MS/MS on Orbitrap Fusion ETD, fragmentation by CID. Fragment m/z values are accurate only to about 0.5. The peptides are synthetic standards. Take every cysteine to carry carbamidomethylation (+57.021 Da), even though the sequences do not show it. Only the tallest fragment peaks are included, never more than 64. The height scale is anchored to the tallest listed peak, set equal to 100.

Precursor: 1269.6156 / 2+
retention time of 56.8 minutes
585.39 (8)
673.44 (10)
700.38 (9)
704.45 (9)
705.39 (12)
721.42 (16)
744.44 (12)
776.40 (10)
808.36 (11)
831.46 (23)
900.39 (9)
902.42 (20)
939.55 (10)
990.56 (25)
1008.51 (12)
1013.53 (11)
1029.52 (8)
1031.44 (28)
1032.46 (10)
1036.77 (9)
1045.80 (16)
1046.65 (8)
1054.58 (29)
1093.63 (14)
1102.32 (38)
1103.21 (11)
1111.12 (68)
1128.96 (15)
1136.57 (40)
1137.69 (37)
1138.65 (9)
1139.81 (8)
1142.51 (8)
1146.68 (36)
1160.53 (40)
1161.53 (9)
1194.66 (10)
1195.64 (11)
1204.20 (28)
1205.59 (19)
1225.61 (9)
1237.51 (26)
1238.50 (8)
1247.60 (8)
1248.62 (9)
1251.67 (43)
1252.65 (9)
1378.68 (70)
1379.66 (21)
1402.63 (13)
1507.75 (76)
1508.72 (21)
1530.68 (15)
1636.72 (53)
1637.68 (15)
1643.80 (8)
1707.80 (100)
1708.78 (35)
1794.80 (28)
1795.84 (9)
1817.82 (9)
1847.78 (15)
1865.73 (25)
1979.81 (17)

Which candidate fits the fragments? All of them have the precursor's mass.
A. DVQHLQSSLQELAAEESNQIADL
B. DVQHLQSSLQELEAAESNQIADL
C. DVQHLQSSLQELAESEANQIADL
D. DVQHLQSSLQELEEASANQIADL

D
Totals of matched b and y ions: 18 for A, 20 for B, 20 for C and 26 for D.

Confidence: almost certain
Peak identities: y6 = 673.44 | y7 = 744.44 | y8 = 831.46 | y9 = 902.42 | y10 = 1031.44 | y11 = 1160.53 | y13 = 1402.63 | y14 = 1530.68 | y15 = 1643.80 | y17 = 1817.82 | b6 = 721.42 | b7 = 808.36 | b9 = 1008.51 | b10 = 1136.57 | b12 = 1378.68 | b13 = 1507.75 | b14 = 1636.72 | b15 = 1707.80 | b16 = 1794.80 | b17 = 1865.73 | b18 = 1979.81 | b19++ = 1054.58 | b20++ = 1111.12 | b21++ = 1146.68 | b22++ = 1204.20 | y10-H2O = 1013.53 | y11-H2O = 1142.51 | b6-NH3 = 704.45 | b11-H2O = 1247.60 | b11-NH3 = 1248.62 | b17-H2O = 1847.78 | b9-H2O or b18++ = 990.56 | y10 isotope = 1032.46 | y11 isotope = 1161.53 | b12 isotope = 1379.66 | b13 isotope = 1508.72 | b14 isotope = 1637.68 | b15 isotope = 1708.78 | b16 isotope = 1795.84